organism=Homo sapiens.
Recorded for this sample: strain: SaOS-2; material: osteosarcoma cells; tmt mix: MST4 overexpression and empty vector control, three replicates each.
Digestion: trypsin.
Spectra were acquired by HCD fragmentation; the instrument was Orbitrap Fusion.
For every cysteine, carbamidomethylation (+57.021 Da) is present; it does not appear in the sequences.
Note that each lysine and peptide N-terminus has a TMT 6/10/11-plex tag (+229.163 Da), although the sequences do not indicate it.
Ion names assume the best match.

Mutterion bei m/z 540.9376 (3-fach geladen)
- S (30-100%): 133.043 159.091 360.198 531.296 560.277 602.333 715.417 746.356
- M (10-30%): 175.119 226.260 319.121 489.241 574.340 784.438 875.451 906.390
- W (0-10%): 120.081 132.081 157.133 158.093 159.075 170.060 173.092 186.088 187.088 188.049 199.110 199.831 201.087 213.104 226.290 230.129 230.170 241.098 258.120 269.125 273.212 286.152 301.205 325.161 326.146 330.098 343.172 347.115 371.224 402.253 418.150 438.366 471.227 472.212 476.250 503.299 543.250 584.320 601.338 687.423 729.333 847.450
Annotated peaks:
| m/z | ion |
|---|---|
| 133.043 | imm. C(cam) |
| 158.093 | y(1)-NH3 |
| 159.091 | imm. W |
| 173.092 | EA-CO internal |
| 175.119 | y(1) |
| 186.088 | GQ internal |
| 201.087 | EA internal |
| 230.170 | intact tag |
| 273.212 | a(1) |
| 286.152 | y(2)-NH3 |
| 301.205 | b(1) |
| 319.121 | CW-CO internal |
| 343.172 | y(3)-NH3 |
| 347.115 | CW internal |
| 360.198 | y(3) |
| 402.253 | b(2) |
| 471.227 | y(4)-H2O |
| 472.212 | y(4)-NH3 |
| 489.241 | y(4) |
| 503.299 | a(3) |
| 531.296 | b(3) |
| 543.250 | y(5)-NH3 |
| 560.277 | y(5) |
| 574.340 | a(4) |
| 584.320 | b(4)-H2O |
| 602.333 | b(4) |
| 687.423 | a(5) |
| 715.417 | b(5) |
| 729.333 | y(6)-NH3 |
| 746.356 | y(6) |
| 847.450 | a(6) |
| 875.451 | b(6) |
| 906.390 | y(7) |
Putative peptide: ATEALCWAEGQR
Estimated confidence: 0.99
Chemical formula: C66[13C]4H110N19[15N]O22S
Theoretical neutral mass: 1619.7929 Da
Share of listed intensity explained: 86%
Backbone bonds with an ion: 10 of 11
Protein match: U3 small nucleolar RNA-associated protein 4 homolog (UTP4, Q969X6)
Protein positions: 62-73
Precursor neutral mass: 1619.791 Da
Residues whose order the peaks leave open: G10-Q11